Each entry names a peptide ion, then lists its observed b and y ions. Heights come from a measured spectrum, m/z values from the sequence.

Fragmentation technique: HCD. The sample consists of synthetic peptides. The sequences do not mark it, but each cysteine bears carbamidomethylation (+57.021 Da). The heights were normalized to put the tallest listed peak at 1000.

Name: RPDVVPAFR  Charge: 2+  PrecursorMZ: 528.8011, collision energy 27
moz:175.1190 rel:410 label:y1;
moz:254.1611 rel:440 label:b2;
moz:284.1661 rel:160 label:b5++;
moz:322.1874 rel:20 label:y2;
moz:332.6925 rel:30 label:b6++;
moz:369.1881 rel:1000 label:b3;
moz:450.7505 rel:80 label:y8++;
moz:468.2565 rel:90 label:b4;
moz:490.2773 rel:130 label:y4;
moz:567.3250 rel:290 label:b5;
moz:589.3456 rel:80 label:y5;
moz:688.4141 rel:960 label:y6;
moz:735.4148 rel:220 label:b7;
moz:803.4410 rel:420 label:y7;
moz:882.4832 rel:300 label:b8;
moz:900.4938 rel:460 label:y8

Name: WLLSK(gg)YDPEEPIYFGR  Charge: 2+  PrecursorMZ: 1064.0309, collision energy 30
moz:175.1190 rel:30 label:y1;
moz:232.1404 rel:80 label:y2;
moz:300.1707 rel:290 label:b2;
moz:379.2088 rel:110 label:y3;
moz:413.2547 rel:70 label:b3;
moz:500.2867 rel:30 label:b4;
moz:542.2722 rel:110 label:y4;
moz:655.3562 rel:20 label:y5;
moz:742.4246 rel:70 label:b5;
moz:752.4090 rel:300 label:y6;
moz:814.3912 rel:30 label:y12++;
moz:857.9072 rel:70 label:y13++;
moz:881.4516 rel:80 label:y7;
moz:905.4880 rel:60 label:b6;
moz:914.4492 rel:70 label:y14++;
moz:970.9913 rel:10 label:y15++;
moz:1010.4942 rel:20 label:y8;
moz:1020.5149 rel:150 label:b7;
moz:1107.5470 rel:1000 label:y9;
moz:1222.5739 rel:250 label:y10;
moz:1375.6528 rel:20 label:b10;
moz:1385.6372 rel:240 label:y11;
moz:1627.7751 rel:30 label:y12;
moz:1714.8071 rel:60 label:y13;
moz:1827.8912 rel:20 label:y14

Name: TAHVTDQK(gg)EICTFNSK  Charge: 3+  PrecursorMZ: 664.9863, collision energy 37
moz:147.1128 rel:160 label:y1;
moz:173.0921 rel:50 label:b2;
moz:234.1448 rel:330 label:y2;
moz:310.1510 rel:1000 label:b3;
moz:313.1506 rel:60 label:b6++;
moz:348.1878 rel:400 label:y3;
moz:377.1799 rel:20 label:b7++;
moz:378.6709 rel:20 label:y6++;
moz:409.2194 rel:380 label:b4;
moz:495.2562 rel:280 label:y4;
moz:498.2489 rel:30 label:b8++;
moz:510.2671 rel:150 label:b5;
moz:596.3038 rel:350 label:y5;
moz:625.2940 rel:290 label:b6;
moz:753.3526 rel:280 label:b7;
moz:756.3345 rel:660 label:y6;
moz:869.4186 rel:380 label:y7;
moz:995.4905 rel:20 label:b8;
moz:998.4612 rel:250 label:y8;
moz:1124.5331 rel:50 label:b9;
moz:1240.5990 rel:30 label:y9

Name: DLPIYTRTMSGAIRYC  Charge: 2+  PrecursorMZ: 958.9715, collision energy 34
moz:179.0485 rel:90 label:y1;
moz:229.1183 rel:50 label:b2;
moz:326.1711 rel:100 label:b3;
moz:342.1118 rel:70 label:y2;
moz:439.2551 rel:20 label:b4;
moz:498.2129 rel:30 label:y3;
moz:658.3159 rel:10 label:y11++;
moz:739.3556 rel:30 label:y6;
moz:739.8476 rel:20 label:y12++;
moz:788.4193 rel:160 label:b14++;
moz:826.3876 rel:50 label:y7;
moz:844.9160 rel:150 label:y14++;
moz:859.4672 rel:20 label:b7;
moz:869.9509 rel:30 label:b15++;
moz:901.4580 rel:1000 label:y15++;
moz:957.4281 rel:50 label:y8;
moz:1058.4757 rel:70 label:y9;
moz:1306.6460 rel:30 label:b12;
moz:1419.7301 rel:30 label:b13

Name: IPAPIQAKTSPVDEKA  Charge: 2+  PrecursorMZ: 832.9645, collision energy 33
moz:211.1441 rel:750 label:b2;
moz:218.1499 rel:480 label:y2;
moz:282.1812 rel:350 label:b3;
moz:347.1925 rel:350 label:y3;
moz:379.2340 rel:200 label:b4;
moz:462.2195 rel:220 label:y4;
moz:492.3181 rel:90 label:b5;
moz:552.8242 rel:10 label:b11++;
moz:561.2878 rel:30 label:y5;
moz:587.3091 rel:100 label:y11++;
moz:602.3585 rel:40 label:b12++;
moz:620.3766 rel:90 label:b6;
moz:643.8512 rel:40 label:y12++;
moz:658.3406 rel:290 label:y6;
moz:659.8719 rel:90 label:b13++;
moz:691.4138 rel:100 label:b7;
moz:692.3776 rel:1000 label:y13++;
moz:724.3932 rel:60 label:b14++;
moz:727.8961 rel:200 label:y14++;
moz:745.3727 rel:150 label:y7;
moz:776.4225 rel:640 label:y15++;
moz:788.4407 rel:190 label:b15++;
moz:819.5087 rel:80 label:b8;
moz:846.4203 rel:190 label:y8;
moz:920.5564 rel:40 label:b9;
moz:974.5153 rel:180 label:y9;
moz:1007.5884 rel:110 label:b10;
moz:1045.5524 rel:260 label:y10;
moz:1173.6110 rel:150 label:y11;
moz:1203.7096 rel:70 label:b12;
moz:1286.6951 rel:70 label:y12;
moz:1318.7366 rel:100 label:b13;
moz:1383.7478 rel:280 label:y13;
moz:1447.7792 rel:40 label:b14;
moz:1454.7849 rel:190 label:y14;
moz:1551.8376 rel:30 label:y15

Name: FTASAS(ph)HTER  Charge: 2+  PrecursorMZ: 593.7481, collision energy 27
moz:175.1190 rel:240 label:y1;
moz:249.1234 rel:610 label:b2;
moz:304.1616 rel:80 label:y2;
moz:405.2092 rel:110 label:y3;
moz:407.1925 rel:160 label:b4;
moz:434.1714 rel:300 label:y7++;
moz:469.6900 rel:1000 label:y8++;
moz:520.2139 rel:580 label:y9++;
moz:542.2681 rel:180 label:y4;
moz:709.2665 rel:190 label:y5;
moz:780.3036 rel:110 label:y6;
moz:867.3356 rel:410 label:y7;
moz:938.3727 rel:720 label:y8;
moz:1012.3772 rel:60 label:b9;
moz:1039.4204 rel:70 label:y9

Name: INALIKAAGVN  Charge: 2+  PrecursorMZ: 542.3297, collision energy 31
moz:133.0608 rel:830 label:y1;
moz:228.1343 rel:740 label:b2;
moz:232.1292 rel:50 label:y2;
moz:289.1506 rel:30 label:y3;
moz:299.1714 rel:1000 label:b3;
moz:360.1878 rel:40 label:y4;
moz:412.2554 rel:280 label:b4;
moz:431.2249 rel:60 label:y5;
moz:525.3395 rel:40 label:b5;
moz:559.3198 rel:400 label:y6;
moz:653.4344 rel:110 label:b6;
moz:672.4039 rel:500 label:y7;
moz:724.4716 rel:190 label:b7;
moz:785.4880 rel:280 label:y8;
moz:795.5087 rel:30 label:b8;
moz:852.5302 rel:90 label:b9;
moz:856.5251 rel:370 label:y9;
moz:951.5986 rel:50 label:b10;
moz:970.5680 rel:180 label:y10

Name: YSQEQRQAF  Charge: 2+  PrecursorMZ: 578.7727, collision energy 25
moz:166.0863 rel:400 label:y1;
moz:237.1234 rel:320 label:y2;
moz:251.1026 rel:430 label:b2;
moz:365.1819 rel:70 label:y3;
moz:379.1612 rel:110 label:b3;
moz:396.6854 rel:50 label:b6++;
moz:453.7250 rel:560 label:y7++;
moz:460.7147 rel:460 label:b7++;
moz:496.2332 rel:1000 label:b8++;
moz:497.2411 rel:280 label:y8++;
moz:508.2038 rel:210 label:b4;
moz:521.2831 rel:380 label:y4;
moz:636.2624 rel:70 label:b5;
moz:649.3416 rel:530 label:y5;
moz:778.3842 rel:750 label:y6;
moz:792.3635 rel:150 label:b6;
moz:906.4428 rel:510 label:y7;
moz:920.4221 rel:240 label:b7;
moz:991.4592 rel:200 label:b8;
moz:993.4749 rel:450 label:y8

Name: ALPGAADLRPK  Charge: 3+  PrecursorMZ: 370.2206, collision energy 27
moz:147.1128 rel:60 label:y1;
moz:185.1284 rel:320 label:b2;
moz:244.1656 rel:130 label:y2;
moz:257.1790 rel:930 label:y4++;
moz:314.6925 rel:10 label:y5++;
moz:350.2110 rel:80 label:y6++;
moz:385.7296 rel:80 label:y7++;
moz:400.2667 rel:120 label:y3;
moz:414.2403 rel:260 label:y8++;
moz:462.7667 rel:1000 label:y9++;
moz:513.3508 rel:520 label:y4;
moz:628.3777 rel:260 label:y5;
moz:699.4148 rel:310 label:y6;
moz:770.4519 rel:210 label:y7;
moz:827.4734 rel:710 label:y8

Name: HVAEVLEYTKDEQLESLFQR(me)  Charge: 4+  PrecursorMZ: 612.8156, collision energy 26
moz:189.1346 rel:40 label:y1;
moz:232.6344 rel:40 label:y3++;
moz:237.1346 rel:120 label:b2;
moz:289.1765 rel:30 label:y4++;
moz:308.1717 rel:30 label:b3;
moz:317.1932 rel:200 label:y2;
moz:325.1870 rel:110 label:b6++;
moz:389.7083 rel:30 label:b7++;
moz:397.2138 rel:40 label:y6++;
moz:437.2143 rel:90 label:b4;
moz:453.7558 rel:30 label:y7++;
moz:464.2616 rel:850 label:y3;
moz:514.9193 rel:30 label:b13+++;
moz:536.2827 rel:550 label:b5;
moz:552.6140 rel:40 label:b14+++;
moz:577.3456 rel:230 label:y4;
moz:624.6389 rel:120 label:b16+++;
moz:649.3668 rel:370 label:b6;
moz:664.3777 rel:1000 label:y5;
moz:703.8674 rel:30 label:y11++;
moz:707.8461 rel:250 label:b12++;
moz:754.3912 rel:120 label:y12++;
moz:771.8754 rel:1000 label:b13++;
moz:778.4094 rel:330 label:b7;
moz:793.4203 rel:460 label:y6;
moz:828.4174 rel:290 label:b14++;
moz:835.9229 rel:360 label:y13++;
moz:892.9387 rel:130 label:b15++;
moz:900.4442 rel:240 label:y14++;
moz:906.5043 rel:100 label:y7;
moz:936.4547 rel:140 label:b16++;
moz:941.4727 rel:190 label:b8;
moz:1042.5204 rel:90 label:b9